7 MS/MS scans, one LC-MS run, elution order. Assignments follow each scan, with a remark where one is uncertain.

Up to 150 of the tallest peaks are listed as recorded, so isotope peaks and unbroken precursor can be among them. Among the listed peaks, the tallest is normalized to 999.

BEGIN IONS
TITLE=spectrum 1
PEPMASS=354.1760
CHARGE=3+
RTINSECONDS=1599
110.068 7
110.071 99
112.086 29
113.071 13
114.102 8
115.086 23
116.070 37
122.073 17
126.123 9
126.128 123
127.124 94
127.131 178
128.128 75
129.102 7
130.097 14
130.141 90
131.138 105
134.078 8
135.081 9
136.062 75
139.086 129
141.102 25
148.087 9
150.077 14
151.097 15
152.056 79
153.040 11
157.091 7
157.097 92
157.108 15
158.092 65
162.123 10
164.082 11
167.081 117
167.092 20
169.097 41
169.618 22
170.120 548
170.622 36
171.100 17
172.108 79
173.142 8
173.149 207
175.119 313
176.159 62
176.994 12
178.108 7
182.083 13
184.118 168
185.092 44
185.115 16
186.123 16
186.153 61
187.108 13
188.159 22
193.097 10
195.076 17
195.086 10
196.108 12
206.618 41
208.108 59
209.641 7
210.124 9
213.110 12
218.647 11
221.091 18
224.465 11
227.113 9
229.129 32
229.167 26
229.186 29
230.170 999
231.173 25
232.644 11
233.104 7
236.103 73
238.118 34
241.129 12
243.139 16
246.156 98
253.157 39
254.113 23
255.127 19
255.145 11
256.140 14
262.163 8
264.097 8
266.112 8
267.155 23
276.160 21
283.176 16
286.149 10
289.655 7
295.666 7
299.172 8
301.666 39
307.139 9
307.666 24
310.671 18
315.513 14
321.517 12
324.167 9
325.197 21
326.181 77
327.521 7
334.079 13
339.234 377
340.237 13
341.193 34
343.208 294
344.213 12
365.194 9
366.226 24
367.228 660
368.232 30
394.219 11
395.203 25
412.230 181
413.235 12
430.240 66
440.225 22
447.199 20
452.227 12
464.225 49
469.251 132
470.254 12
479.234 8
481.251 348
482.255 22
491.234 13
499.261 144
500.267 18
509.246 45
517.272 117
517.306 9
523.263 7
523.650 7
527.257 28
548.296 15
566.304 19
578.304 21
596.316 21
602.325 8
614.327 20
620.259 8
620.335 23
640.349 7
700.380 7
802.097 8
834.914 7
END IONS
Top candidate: [TMT6plex]-HPSS[Phospho]PAR
Confidence: 0.60
Lower-ranked matches: [TMT6plex]-HPS[Phospho]SPAR (0.40)
Localization is not certain.
Protein match: Targeting protein for Xklp2 (TPX2, Q9ULW0)
Neutral mass: 1059.506 Da
Assignments (best match): H immonium (110.07); R-NH3 immonium (112.09); reporter (126.12); reporter (126.13); reporter (127.12); reporter (127.13); reporter (128.13); reporter (130.14); reporter (131.14); y1-H2O (157.11); y1-NH3 (158.09); y3++ (172.11); y1 (175.12); b1++ (184.12); y4-H3PO4++ (206.62); y2-NH3 (229.13); cleaved tag (230.17); cleaved tag isotope (231.17); b2++ (232.64); y2 (246.16); b3-H2O++ (267.16); b3++ (276.16); b4-H3PO4++ (310.67); precursor-H3PO4+++ (321.52); y3-H2O (325.20); y3-NH3 (326.18); a1 (339.23); a1 isotope (340.24); y3 (343.21); y3 isotope (344.21); b1 (367.23); b1 isotope (368.23); y4-H3PO4 (412.23); y4-H3PO4 isotope (413.24); y5-H3PO4 (499.26); y5-H3PO4 isotope (500.27); y6-H3PO4 (596.32); b4-H3PO4 (620.34)

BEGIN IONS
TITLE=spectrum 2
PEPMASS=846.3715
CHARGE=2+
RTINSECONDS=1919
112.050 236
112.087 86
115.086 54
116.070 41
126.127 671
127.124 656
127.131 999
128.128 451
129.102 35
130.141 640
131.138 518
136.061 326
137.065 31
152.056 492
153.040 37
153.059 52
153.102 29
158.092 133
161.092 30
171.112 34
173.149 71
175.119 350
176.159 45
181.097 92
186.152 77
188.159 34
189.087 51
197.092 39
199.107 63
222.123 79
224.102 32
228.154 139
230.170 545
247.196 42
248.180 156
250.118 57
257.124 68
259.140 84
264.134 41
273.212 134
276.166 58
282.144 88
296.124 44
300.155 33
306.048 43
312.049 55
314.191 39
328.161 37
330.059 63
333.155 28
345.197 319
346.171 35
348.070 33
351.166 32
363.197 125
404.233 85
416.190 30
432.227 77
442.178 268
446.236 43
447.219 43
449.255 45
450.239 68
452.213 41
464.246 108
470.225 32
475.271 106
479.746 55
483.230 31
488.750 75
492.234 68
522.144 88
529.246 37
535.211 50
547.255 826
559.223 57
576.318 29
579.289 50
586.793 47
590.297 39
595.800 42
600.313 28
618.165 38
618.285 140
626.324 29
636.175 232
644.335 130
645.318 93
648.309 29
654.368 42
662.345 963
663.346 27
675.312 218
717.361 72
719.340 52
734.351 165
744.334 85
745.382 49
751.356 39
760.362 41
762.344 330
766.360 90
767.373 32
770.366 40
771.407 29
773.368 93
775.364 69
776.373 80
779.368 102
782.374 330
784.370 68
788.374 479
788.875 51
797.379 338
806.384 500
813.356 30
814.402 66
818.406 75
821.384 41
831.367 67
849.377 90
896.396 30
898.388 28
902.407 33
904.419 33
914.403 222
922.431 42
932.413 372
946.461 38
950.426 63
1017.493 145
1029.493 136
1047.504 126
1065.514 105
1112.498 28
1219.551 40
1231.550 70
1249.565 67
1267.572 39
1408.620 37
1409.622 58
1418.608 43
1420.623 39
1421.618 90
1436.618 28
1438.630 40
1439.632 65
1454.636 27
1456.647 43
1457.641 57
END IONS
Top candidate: [TMT6plex]-DSDAGSST[Phospho]PTTSTR
Confidence: 0.98
Lower-ranked matches: n/a
PTMs: a TMT 6/10/11-plex tag on the N-terminus and phosphorylation on T8
Intensity explained: 56%
Cleavages seen: 11 of 13
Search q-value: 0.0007
Protein match: SWI/SNF-related matrix-associated actin-dependent regulator of chromatin subfamily A member 4 (SMARCA4, P51532)
Neutral mass: 1690.728 Da
Assignments: R-NH3 immonium (112.09); reporter (126.13); reporter (127.12); reporter (127.13); reporter (128.13); reporter (130.14); reporter (131.14); y1-NH3 (158.09); int(TS-CO) (161.09); int(PT-CO) (171.11); y1 (175.12); int(PT-H2O) (181.10); int(TS) (189.09); int(PT) (199.11); cleaved tag (230.17); y2-NH3 (259.14); y2 (276.17); int(PTT-H2O) (282.14); int(PTT) (300.16); b1 (345.20); y3-NH3 (346.17); y3 (363.20); a2 (404.23); b2 (432.23); y4-H2O (446.24); y4-NH3 (447.22); y4 (464.25); b3-H2O (529.25); b3 (547.26); y6-H2O (644.34); y6-NH3 (645.32); y6 (662.35); y6 isotope (663.35); b5 (675.31); a6 (734.35); b6-H2O (744.33); y7-H3PO4 (745.38); b6 (762.34); precursor-H3PO4++ (797.38); a7 (821.38); b7-H2O (831.37); b7 (849.38); b8-H3PO4 (932.41); y11-H3PO4 (1047.50); b11-H3PO4 (1231.55); y13-H3PO4 (1249.57)

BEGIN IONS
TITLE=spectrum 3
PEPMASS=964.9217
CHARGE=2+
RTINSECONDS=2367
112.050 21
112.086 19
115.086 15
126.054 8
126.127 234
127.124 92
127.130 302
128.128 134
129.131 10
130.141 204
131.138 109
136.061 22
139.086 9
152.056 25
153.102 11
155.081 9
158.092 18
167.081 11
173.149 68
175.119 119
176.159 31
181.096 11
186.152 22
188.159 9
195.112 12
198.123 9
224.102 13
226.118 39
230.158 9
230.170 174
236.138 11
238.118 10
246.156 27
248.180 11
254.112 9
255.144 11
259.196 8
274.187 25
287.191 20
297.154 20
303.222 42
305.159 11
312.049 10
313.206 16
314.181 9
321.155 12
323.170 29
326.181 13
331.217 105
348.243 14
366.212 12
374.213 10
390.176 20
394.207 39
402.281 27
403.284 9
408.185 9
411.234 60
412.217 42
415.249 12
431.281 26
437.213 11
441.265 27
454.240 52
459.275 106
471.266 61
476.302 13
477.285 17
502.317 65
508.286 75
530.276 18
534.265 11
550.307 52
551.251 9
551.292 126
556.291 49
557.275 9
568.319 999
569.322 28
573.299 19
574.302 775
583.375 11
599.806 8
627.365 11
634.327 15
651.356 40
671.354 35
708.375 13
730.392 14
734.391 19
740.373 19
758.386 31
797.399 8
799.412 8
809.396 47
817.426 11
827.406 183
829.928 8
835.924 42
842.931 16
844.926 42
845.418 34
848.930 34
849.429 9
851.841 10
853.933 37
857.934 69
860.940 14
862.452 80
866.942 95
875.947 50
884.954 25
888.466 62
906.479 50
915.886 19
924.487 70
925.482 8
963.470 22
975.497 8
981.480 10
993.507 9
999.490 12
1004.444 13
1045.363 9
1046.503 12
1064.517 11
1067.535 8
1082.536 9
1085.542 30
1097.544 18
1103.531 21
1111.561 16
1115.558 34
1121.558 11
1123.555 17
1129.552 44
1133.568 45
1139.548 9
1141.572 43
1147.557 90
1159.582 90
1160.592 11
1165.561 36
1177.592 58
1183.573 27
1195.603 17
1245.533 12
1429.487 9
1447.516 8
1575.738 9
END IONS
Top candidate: [TMT6plex]-TQDPSS[Phospho]PGTT[Phospho]PPQAR
Confidence: 0.90
Lower-ranked matches: n/a
PTMs: a TMT 6/10/11-plex tag on the N-terminus, phosphorylation on S6 and phosphorylation on T10
Intensity explained: 63%
Cleavages seen: 10 of 14
Protein match: Chromatin assembly factor 1 subunit B (CHAF1B, Q13112)
Neutral mass: 1927.829 Da
Assignments: R-NH3 immonium (112.09); reporter (126.13); reporter (127.12); reporter (127.13); reporter (128.13); reporter (129.13); reporter (130.14); reporter (131.14); int(PG) (155.08); y1-NH3 (158.09); y1 (175.12); int(PP) (195.11); int(PQ-CO) (198.12); int(PQ) (226.12); cleaved tag (230.17); y2 (246.16); int(PQA) (297.15); a1 (303.22); int(PPQ) (323.17); b1 (331.22); y3 (374.21); int(PPQA) (394.21); a2 (431.28); b2-H2O (441.27); y4-NH3 (454.24); b2 (459.28); y4 (471.27); y5-NH3 (551.29); b3-H2O (556.29); b3-NH3 (557.28); y5 (568.32); y5 isotope (569.32); b3 (574.30); y6-H3PO4 (651.36); b4 (671.35); a5 (730.39); b5-H2O (740.37); b5 (758.39); b6-H3PO4 (827.41); y9-H3PO4 (906.48); b8-H3PO4 (981.48); b9-H3PO4 (1082.54)

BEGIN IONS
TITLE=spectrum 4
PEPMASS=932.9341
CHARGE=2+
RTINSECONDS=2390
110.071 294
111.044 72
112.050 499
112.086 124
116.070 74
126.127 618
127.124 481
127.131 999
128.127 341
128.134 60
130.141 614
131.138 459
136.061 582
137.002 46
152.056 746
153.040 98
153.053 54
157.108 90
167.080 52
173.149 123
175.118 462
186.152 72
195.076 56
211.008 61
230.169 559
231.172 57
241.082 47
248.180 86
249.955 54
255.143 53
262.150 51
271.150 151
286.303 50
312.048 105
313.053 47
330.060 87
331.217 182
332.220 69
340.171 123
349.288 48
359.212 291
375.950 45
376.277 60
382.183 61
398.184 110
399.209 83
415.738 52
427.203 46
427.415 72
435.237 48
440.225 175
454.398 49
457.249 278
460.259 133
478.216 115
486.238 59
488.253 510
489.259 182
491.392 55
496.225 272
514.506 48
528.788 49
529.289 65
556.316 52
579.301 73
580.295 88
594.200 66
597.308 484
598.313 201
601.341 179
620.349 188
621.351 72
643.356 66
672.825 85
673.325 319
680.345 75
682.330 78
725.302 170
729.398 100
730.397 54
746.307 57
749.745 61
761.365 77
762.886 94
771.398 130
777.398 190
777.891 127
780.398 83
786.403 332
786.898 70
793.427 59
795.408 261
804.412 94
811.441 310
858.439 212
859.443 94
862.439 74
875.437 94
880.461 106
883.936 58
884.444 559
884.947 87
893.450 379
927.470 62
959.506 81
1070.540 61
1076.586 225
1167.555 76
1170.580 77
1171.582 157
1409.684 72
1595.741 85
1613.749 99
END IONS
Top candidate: [TMT6plex]-EEIQETQT[Phospho]PTHSR
Confidence: 0.95
Lower-ranked matches: n/a
PTMs: a TMT 6/10/11-plex tag on the N-terminus and phosphorylation on T8
Intensity explained: 44%
Cleavages seen: 9 of 12
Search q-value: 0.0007
Protein match: MKI67 FHA domain-interacting nucleolar phosphoprotein (NIFK, Q9BYG3)
Neutral mass: 1863.854 Da
Assignments: H immonium (110.07); R-NH3 immonium (112.09); reporter (126.13); reporter (127.12); reporter (127.13); reporter (128.13); reporter (128.13); reporter (130.14); reporter (131.14); y1-H2O (157.11); y1 (175.12); cleaved tag (230.17); cleaved tag isotope (231.17); y2 (262.15); a1 (331.22); a1 isotope (332.22); b1 (359.21); y3-NH3 (382.18); y3 (399.21); a2 (460.26); b2 (488.25); b2 isotope (489.26); y5-H2O (579.30); y5 (597.31); y5 isotope (598.31); b3 (601.34); y6-H3PO4 (680.35); b4 (729.40); b4 isotope (730.40); b5 (858.44); b5 isotope (859.44); b8-H3PO4 (1170.58)

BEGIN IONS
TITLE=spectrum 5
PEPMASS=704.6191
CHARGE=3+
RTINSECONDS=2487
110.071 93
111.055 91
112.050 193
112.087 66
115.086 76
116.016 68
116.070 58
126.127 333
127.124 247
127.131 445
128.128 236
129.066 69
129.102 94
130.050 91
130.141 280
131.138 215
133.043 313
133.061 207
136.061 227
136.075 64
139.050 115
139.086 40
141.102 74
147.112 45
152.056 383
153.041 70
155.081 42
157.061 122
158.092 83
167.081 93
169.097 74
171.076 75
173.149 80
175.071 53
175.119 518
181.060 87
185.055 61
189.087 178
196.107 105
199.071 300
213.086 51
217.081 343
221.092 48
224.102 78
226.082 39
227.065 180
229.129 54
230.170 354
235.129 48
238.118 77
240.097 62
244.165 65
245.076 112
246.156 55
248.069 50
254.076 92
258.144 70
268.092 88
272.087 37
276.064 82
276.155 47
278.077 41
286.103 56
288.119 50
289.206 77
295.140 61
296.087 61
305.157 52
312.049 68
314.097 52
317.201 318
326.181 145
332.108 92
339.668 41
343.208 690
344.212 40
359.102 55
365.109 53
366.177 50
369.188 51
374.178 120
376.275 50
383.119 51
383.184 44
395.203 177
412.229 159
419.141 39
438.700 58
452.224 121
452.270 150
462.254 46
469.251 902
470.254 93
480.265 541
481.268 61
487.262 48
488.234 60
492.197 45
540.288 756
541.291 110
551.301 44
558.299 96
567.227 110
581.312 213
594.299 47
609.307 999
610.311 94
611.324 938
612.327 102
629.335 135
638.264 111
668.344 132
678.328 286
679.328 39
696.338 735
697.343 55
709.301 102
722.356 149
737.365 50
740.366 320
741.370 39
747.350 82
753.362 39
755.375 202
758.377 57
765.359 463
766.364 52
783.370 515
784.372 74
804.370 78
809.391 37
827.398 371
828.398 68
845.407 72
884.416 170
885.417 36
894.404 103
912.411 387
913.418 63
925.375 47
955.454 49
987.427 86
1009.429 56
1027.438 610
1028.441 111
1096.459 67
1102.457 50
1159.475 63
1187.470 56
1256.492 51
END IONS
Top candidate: [TMT6plex]-SYESSEDC[Carbamidomethyl]SEAAGS[Phospho]PAR
Confidence: 0.99
Lower-ranked matches: n/a
PTMs: a TMT 6/10/11-plex tag on the N-terminus, carbamidomethylation on C8 and phosphorylation on S14
Intensity explained: 76%
Cleavages seen: 14 of 16
Protein match: RNA demethylase ALKBH5 (ALKBH5, Q6P6C2)
Neutral mass: 2110.835 Da
Assignments: R-NH3 immonium (112.09); reporter (126.13); reporter (127.12); reporter (127.13); reporter (128.13); int(AG) (129.07); reporter (130.14); reporter (131.14); C(cam) immonium (133.04); Y immonium (136.08); int(PA-CO) (141.10); int(SS-H2O) (157.06); y1-NH3 (158.09); int(PA) (169.10); int(SS) (175.07); y1 (175.12); int(ES-CO) (189.09); int(ES-H2O) (199.07); int(ES) (217.08); int(ED-H2O) (227.07); y2-NH3 (229.13); cleaved tag (230.17); y5-H3PO4++ (235.13); int(ED) (245.08); y2 (246.16); int(C[Carbamidomethyl]S) (248.07); int(DC[Carbamidomethyl]) (276.06); int(SEA) (288.12); a1 (289.21); int(SED-H2O) (314.10); b1 (317.20); y3-NH3 (326.18); int(SED) (332.11); y3 (343.21); y3 isotope (344.21); y4-H3PO4 (412.23); int(SSED) (419.14); a2 (452.27); b2-H2O (462.25); y5-H3PO4 (469.25); y5-H3PO4 isotope (470.25); b2 (480.27); b2 isotope (481.27); y4-H2O (492.20); y6-H3PO4 (540.29); y6-H3PO4 isotope (541.29); y5 (567.23); a3 (581.31); b3 (609.31); b3 isotope (610.31); y7-H3PO4 (611.32); y7-H3PO4 isotope (612.33); y6 (638.26); a4 (668.34); b4-H2O (678.33); b4-H2O isotope (679.33); b4 (696.34); b4 isotope (697.34); y7 (709.30); y8-H3PO4 (740.37); y8-H3PO4 isotope (741.37); a5 (755.38); b5-H2O (765.36); b5-H2O isotope (766.36); b5 (783.37); b5 isotope (784.37); y9-H3PO4 (827.40); y9-H3PO4 isotope (828.40); a6 (884.42); a6 isotope (885.42); b6-H2O (894.40); b6 (912.41); b6 isotope (913.42); y9 (925.38); y10-H3PO4 (987.43); b7-H2O (1009.43); b7 (1027.44); b7 isotope (1028.44); y11-H3PO4 (1102.46); a8 (1159.48); b8 (1187.47); b9-H2O (1256.49)

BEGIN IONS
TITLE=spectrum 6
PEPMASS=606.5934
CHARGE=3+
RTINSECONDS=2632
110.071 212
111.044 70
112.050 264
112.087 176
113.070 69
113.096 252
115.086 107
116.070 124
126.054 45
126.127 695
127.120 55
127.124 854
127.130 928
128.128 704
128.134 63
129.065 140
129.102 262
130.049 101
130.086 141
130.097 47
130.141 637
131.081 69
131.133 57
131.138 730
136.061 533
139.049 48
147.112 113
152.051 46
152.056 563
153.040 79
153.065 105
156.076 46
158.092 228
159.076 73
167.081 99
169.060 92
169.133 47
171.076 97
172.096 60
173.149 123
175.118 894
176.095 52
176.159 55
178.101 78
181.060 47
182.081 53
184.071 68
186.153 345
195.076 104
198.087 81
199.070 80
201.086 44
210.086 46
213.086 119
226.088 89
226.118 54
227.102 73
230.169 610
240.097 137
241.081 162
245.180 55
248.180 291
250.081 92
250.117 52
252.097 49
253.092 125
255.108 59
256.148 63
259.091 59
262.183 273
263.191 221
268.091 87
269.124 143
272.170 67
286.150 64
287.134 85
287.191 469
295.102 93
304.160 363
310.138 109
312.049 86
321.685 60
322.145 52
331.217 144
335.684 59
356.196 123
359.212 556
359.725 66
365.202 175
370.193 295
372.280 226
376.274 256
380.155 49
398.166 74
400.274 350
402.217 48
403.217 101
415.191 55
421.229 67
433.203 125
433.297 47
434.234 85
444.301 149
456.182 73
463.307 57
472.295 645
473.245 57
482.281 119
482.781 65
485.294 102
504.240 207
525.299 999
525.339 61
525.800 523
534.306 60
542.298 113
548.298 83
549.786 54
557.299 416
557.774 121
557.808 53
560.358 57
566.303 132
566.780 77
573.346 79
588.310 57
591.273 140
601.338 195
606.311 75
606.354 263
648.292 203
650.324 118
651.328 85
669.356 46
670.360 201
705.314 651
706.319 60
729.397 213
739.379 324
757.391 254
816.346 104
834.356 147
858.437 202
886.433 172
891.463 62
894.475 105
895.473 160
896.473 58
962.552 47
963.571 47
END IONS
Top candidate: [TMT6plex]-ELES[Phospho]SEEGGSAEER
Confidence: 0.85
Lower-ranked matches: [TMT6plex]-ELESS[Phospho]EEGGSAEER (0.10)
Localization is not certain.
PTMs: a TMT 6/10/11-plex tag on the N-terminus and phosphorylation on S4
Intensity explained: 42%
Cleavages seen: 11 of 13
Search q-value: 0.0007
Protein match: Protein Njmu-R1 (C17orf75, Q9HAS0)
Neutral mass: 1816.758 Da
Assignments (best match): R-NH3 immonium (112.09); reporter (126.13); reporter (127.12); reporter (127.12); reporter (127.13); reporter (128.13); reporter (128.13); reporter (130.14); reporter (131.13); reporter (131.14); y1-NH3 (158.09); y1 (175.12); cleaved tag (230.17); y2-H2O (286.15); y2-NH3 (287.13); y2 (304.16); a1 (331.22); b1 (359.21); y3-H2O (415.19); y3 (433.20); a2 (444.30); b2 (472.30); y4 (504.24); a3 (573.35); y5 (591.27); b3 (601.34); y6 (648.29); b4-H3PO4 (670.36); y7 (705.31); y7 isotope (706.32); b5-H3PO4 (757.39); y8-H2O (816.35); y8 (834.36); b6-H3PO4 (886.43)

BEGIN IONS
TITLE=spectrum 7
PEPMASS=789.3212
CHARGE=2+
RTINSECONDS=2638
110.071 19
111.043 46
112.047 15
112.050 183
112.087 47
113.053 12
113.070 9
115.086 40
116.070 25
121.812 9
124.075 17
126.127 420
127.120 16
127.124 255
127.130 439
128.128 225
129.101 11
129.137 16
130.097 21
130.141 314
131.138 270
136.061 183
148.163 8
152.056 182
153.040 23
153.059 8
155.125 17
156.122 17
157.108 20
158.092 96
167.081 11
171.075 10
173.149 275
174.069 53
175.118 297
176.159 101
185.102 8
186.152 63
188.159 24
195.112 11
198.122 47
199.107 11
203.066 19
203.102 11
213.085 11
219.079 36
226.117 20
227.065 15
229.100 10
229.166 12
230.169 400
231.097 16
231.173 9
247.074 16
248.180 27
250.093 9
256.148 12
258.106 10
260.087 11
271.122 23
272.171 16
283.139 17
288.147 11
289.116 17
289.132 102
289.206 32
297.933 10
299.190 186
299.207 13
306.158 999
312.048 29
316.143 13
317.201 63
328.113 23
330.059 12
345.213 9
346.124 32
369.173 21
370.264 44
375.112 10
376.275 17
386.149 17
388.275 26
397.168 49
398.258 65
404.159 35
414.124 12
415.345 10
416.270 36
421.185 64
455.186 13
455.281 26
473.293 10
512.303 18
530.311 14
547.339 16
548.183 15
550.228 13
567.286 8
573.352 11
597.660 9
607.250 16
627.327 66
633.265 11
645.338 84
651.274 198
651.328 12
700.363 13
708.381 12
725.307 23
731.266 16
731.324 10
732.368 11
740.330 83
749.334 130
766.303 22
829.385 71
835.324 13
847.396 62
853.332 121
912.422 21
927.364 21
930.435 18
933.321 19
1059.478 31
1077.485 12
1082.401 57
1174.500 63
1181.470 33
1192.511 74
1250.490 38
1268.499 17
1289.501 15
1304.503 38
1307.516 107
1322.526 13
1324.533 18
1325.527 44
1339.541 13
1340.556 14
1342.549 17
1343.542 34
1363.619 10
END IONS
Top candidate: [TMT6plex]-S[Phospho]VGGDSDTEDMR
Confidence: 0.99
Lower-ranked matches: n/a
PTMs: a TMT 6/10/11-plex tag on the N-terminus and phosphorylation on S1
Intensity explained: 63%
Cleavages seen: 9 of 11
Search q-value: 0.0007
Protein match: Protein TASOR (TASOR, Q9UK61)
Neutral mass: 1576.628 Da
Assignments: R-NH3 immonium (112.09); reporter (126.13); reporter (127.12); reporter (127.12); reporter (127.13); reporter (128.13); reporter (129.14); reporter (130.14); reporter (131.14); y1-H2O (157.11); y1-NH3 (158.09); y1 (175.12); int(DS) (203.07); int(TE-CO) (203.10); int(TE-H2O) (213.09); int(DM-CO) (219.08); cleaved tag (230.17); int(TE) (231.10); cleaved tag isotope (231.17); int(DM) (247.07); int(GDS) (260.09); y2-H2O (288.15); y2-NH3 (289.13); y2 (306.16); int(DTE-H2O) (328.11); int(DTE) (346.12); a1 (369.17); int(GDSD) (375.11); b1 (397.17); b2-H3PO4 (398.26); y3-NH3 (404.16); y3 (421.19); b3-H3PO4 (455.28); b4-H3PO4 (512.30); y4 (550.23); b5-H3PO4 (627.33); y5-H2O (633.27); y5 (651.27); b5 (725.31); precursor-H3PO4++ (740.33); y6 (766.30); b7-H3PO4 (829.39); y7-H2O (835.32); y7 (853.33); b7 (927.36); b8-H3PO4 (930.44); b9-H3PO4 (1059.48); y10 (1082.40); b10-H3PO4 (1174.50); y11 (1181.47)

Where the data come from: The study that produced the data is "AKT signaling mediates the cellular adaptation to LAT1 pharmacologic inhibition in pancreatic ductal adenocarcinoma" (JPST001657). Sample origin: Homo sapiens. For digestion, trypsin was used. For these measurements the instrument was Q Exactive.